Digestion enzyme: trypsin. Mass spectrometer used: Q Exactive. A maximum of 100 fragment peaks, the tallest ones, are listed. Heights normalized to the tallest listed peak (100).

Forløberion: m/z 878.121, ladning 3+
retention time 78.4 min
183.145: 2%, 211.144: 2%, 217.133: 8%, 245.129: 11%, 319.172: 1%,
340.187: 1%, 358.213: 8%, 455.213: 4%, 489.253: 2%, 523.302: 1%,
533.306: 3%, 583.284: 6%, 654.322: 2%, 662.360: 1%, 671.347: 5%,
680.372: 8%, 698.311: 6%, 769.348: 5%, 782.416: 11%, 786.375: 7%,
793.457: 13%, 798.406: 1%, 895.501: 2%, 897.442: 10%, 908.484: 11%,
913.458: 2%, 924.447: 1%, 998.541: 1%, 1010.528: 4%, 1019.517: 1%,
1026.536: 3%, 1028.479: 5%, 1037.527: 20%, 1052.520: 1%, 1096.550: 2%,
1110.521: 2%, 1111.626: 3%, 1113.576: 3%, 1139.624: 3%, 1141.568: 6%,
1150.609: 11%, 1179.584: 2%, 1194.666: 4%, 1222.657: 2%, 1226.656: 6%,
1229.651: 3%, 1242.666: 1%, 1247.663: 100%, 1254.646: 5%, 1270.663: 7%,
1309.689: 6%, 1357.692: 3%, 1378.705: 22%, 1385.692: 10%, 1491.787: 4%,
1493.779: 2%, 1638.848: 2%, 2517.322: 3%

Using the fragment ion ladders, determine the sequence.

In neutral form, the 3+ precursor at m/z 878.121 has a mass of 2631.341 Da.

The y ions, taken from the C-terminus, build up from water plus a proton (19.018):
y 319.172: +300.154 = a gap, left open
y 533.306: +214.134 = possibly L/I + T (order not shown)
y 680.372: +147.066 = F
y 793.457: +113.085 = L/I
y 908.484: +115.027 = D
y 1037.527: +129.043 = E
y 1150.609: +113.082 = L/I
y 1247.663: +97.054 = P
y 1378.705: +131.042 = M
y 1491.787: +113.082 = L/I
y 1638.848: +147.061 = F
y 2517.322: +878.474 = a gap, left open
From the last y ion up to MH+: 115.03 = D

b fragments, read from the N-terminus, starting with one proton (1.007):
b 583.284: +582.277 = a gap, left open
b 698.311: +115.027 = D
b 769.348: +71.037 = A
b 897.442: +128.094 = K
b 1141.568: +244.126 = possibly F + P, or L/I + M (order not shown)
b 1254.646: +113.078 = L/I
b 1385.692: +131.046 = M

From b 583.284, y 2517.322 and the neutral mass: 467.25 = a gap, left open
From b 897.442, y 1638.848 and the neutral mass: 97.07 = P

So far the sequence reads D{467.25}DAKPFLMPLEDLF{214.134}{300.154}, with masses in place of the unread parts. Any L could be I.

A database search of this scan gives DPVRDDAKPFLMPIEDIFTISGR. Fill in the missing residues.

PVRD weighs 467.249, for the gap of 467.25.
TI weighs 214.132, for the gap of 214.134.
SGR weighs 300.155, for the gap of 300.154.
Whole peptide: calculated 2631.337 Da, measured 2631.341.

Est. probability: 99%
Ions assigned: 211.144 internal PI | 217.133 internal PF-CO | 245.129 internal PF | 319.172 y3 | 340.187 internal PIE | 358.213 internal PFL | 455.213 internal PIED | 489.253 internal PFLM | 533.306 y5 | 583.284 b5 | 654.322 internal PVRDDA | 662.360 y6-H2O | 680.372 y6 | 698.311 b6 | 769.348 b7 | 793.457 y7 | 897.442 b8 | 908.484 y8 | 1019.517 y9-H2O | 1037.527 y9 | 1113.576 a10 | 1141.568 b10 | 1150.609 y10 | 1226.656 a11 | 1229.651 y11-H2O | 1247.663 y11 | 1254.646 b11 | 1357.692 a12 | 1378.705 y12 | 1385.692 b12 | 1491.787 y13 | 1638.848 y14 | 2517.322 y22